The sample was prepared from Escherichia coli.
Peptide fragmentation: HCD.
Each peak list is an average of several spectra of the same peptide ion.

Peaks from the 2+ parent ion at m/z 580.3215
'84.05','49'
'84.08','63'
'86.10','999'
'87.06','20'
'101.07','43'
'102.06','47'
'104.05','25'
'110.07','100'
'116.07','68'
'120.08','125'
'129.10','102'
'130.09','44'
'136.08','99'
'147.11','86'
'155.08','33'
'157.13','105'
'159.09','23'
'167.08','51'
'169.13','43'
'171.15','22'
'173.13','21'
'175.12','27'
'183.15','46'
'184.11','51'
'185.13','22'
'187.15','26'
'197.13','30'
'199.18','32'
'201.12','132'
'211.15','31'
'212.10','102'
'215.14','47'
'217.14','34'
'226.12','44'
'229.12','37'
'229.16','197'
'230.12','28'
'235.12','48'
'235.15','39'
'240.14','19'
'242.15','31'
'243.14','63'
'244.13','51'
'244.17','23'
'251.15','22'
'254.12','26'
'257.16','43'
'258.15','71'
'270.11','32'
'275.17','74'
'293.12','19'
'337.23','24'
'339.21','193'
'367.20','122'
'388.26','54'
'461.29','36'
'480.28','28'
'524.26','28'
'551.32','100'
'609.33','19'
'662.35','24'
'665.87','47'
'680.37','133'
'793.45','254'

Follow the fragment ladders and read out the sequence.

The precursor at m/z 580.3215 with charge 2+ has a neutral mass of 1158.628 Da.

Starting from water plus a proton (19.018), the y series reads from the C-terminus:
y1 147.11: +128.09 = K
y2 275.17: +128.06 = Q
y3 388.26: +113.09 = L/I
y4 551.32: +163.06 = Y
y5 680.37: +129.05 = E
y6 793.45: +113.08 = L/I
From the last y ion to the whole peptide (MH+): 366.19 = a gap (residues unknown)

b ladder as read from the N-terminus, with a proton (1.007) as the base:
b? 254.12: +253.11 = a gap (residues unknown)
b? 367.20: +113.08 = L/I
b? 480.28: +113.08 = L/I
b? 609.33: +129.05 = E

From these steps alone: [253.11]LLEYLQK. I and L are not distinguished.

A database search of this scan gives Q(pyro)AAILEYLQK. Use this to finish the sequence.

253.11 Da is Q(pyro)AA, whose residues add up to 253.106.
Calculated mass 1158.628 Da; observed 1158.628 Da.

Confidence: 0.99
Matched peaks: a1 (84.05), imm K-NH3 (84.08), imm L/I (86.10), imm Q (101.07), imm E (102.06), y1-H2O (129.10), y1-NH3 (130.09), imm Y (136.08), y1 (147.11), a2 (155.08), AI-CO internal (157.13), AI internal (185.13), LE-CO internal (215.14), a3 (226.12), LQ internal (242.15), LE internal (243.14), b3 (254.12), y2-H2O (257.16), y2-NH3 (258.15), y2 (275.17), EY internal (293.12), a4 (339.21), b4 (367.20), y3 (388.26), b5 (480.28), y4 (551.32), b6 (609.33), y5-H2O (662.35), y5 (680.37), y6 (793.45)